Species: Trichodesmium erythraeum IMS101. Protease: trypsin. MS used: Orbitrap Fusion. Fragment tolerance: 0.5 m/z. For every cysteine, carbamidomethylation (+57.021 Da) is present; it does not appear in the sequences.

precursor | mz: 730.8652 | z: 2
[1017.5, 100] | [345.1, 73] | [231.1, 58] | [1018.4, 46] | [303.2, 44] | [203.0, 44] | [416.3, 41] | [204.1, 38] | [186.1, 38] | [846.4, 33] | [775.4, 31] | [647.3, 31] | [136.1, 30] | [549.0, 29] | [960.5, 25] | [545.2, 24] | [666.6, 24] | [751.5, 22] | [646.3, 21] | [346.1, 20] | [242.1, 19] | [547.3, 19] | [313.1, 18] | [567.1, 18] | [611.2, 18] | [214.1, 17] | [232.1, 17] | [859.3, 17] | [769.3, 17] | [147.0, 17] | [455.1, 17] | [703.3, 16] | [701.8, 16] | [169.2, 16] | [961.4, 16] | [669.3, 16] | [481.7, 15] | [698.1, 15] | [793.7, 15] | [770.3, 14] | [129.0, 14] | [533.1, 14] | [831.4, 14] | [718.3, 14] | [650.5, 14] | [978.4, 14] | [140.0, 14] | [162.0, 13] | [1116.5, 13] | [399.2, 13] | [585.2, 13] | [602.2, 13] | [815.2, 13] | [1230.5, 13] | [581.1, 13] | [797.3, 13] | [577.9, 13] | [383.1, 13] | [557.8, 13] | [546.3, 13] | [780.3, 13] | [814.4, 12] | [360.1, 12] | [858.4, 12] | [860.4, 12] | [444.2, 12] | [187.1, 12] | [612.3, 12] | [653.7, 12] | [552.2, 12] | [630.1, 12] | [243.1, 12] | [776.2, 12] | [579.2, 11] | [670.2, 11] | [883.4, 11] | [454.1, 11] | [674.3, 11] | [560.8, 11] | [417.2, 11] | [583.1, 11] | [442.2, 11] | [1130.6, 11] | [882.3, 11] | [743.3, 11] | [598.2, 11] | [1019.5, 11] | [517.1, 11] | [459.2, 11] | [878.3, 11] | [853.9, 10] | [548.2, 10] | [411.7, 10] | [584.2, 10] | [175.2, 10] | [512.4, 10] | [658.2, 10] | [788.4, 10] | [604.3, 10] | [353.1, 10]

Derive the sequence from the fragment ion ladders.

Since the precursor at m/z 730.8652 has charge 2+, its neutral mass is 1459.716 Da.

With water plus a proton (19.018) as the starting point, the y ladder from the C-terminus reads:
y1 147.0: +128.0 = K/Q
y? 303.2: +156.2 = a gap consistent with R, or G + V
y? 416.3: +113.1 = L/I
y? 545.2: +128.9 = E
y? 674.3: +129.1 = E
y? 775.4: +101.1 = T
y? 846.4: +71.0 = A
y? 960.5: +114.1 = N
y? 1017.5: +57.0 = G
y? 1116.5: +99.0 = V
y? 1230.5: +114.0 = N
Mass difference, last y ion to MH+: 230.2 = a gap consistent with D + D, or E + T, or M + V

Reading the b ions from the N-terminus, with a proton (1.007) as the start:
b2 231.1: +230.1 = a gap consistent with D + D, or E + T, or M + V
b3 345.1: +114.0 = N
b4 444.2: +99.1 = V

Reading, N- to C-terminus: (230.1 Da)NVGNATEEL(156.2 Da)(K/Q) (unresolved stretches are given as masses). Any L could be I.

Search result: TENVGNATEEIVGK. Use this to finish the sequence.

TE weighs 230.090, for the gap of 230.1.
VG weighs 156.090, for the gap of 156.2.
Total: 1459.715 Da calculated, 1459.716 Da from the precursor.

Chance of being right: 99%
Peaks accounted for: 147.0 -> y1, 186.1 -> y2-H2O, 203.0 -> a2, 231.1 -> b2, 303.2 -> y3, 345.1 -> b3, 399.2 -> y4-NH3, 416.3 -> y4, 417.2 -> y4 13C, 444.2 -> b4, 545.2 -> y5, 598.2 -> b6-NH3, 669.3 -> b7-NH3, 674.3 -> y6, 769.3 -> b8-H2O, 775.4 -> y7, 776.2 -> y7 13C, 846.4 -> y8, 960.5 -> y9, 961.4 -> y9 13C, 1017.5 -> y10, 1018.4 -> y10 13C, 1116.5 -> y11, 1230.5 -> y12